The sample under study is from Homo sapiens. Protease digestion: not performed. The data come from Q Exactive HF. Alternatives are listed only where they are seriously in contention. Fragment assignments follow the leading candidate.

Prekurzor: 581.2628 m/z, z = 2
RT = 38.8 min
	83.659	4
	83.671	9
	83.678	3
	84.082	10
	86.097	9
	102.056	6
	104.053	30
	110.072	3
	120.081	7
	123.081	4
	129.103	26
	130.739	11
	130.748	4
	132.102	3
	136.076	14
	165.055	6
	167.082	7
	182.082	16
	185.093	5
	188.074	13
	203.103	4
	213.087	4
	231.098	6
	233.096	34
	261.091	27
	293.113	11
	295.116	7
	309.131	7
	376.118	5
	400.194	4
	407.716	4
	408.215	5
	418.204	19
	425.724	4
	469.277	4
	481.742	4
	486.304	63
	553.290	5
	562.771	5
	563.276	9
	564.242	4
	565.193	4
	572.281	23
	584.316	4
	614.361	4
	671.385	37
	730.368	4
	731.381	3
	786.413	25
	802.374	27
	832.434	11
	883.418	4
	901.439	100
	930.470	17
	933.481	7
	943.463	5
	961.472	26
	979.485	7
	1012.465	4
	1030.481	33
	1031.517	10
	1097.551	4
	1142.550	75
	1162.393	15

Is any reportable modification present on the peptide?
No.

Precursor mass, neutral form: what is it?
1160.511 Da. Working: subtract the proton mass 1.00728 from the m/z, then multiply by 2.

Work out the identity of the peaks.
y1 +L 132.102 | y4 +PRT 486.304 | y5 +Q 614.361 | y6 +G 671.385 | y7 +D 786.413 | y8 +D 901.439 | y9 +E 1030.481 | b2 +ME 261.091 | b3 +D 376.118 | y4-NH3 469.277 | y9-H2O 1012.465 | a2 233.096 | Imm-L/I 86.097 | Imm-E 102.056 | Imm-M 104.053

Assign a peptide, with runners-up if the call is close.
MEDDGQPRTL (confidence 0.99)

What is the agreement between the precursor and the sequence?
Compared with the calculated m/z (581.2639), the error amounts to -1.8 ppm.

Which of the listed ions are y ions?
y1, y4, y5, y6, y7, y8 and y9.

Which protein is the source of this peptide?
Nucleolysin TIAR (TIAL1, Q01085), residues 2 to 11.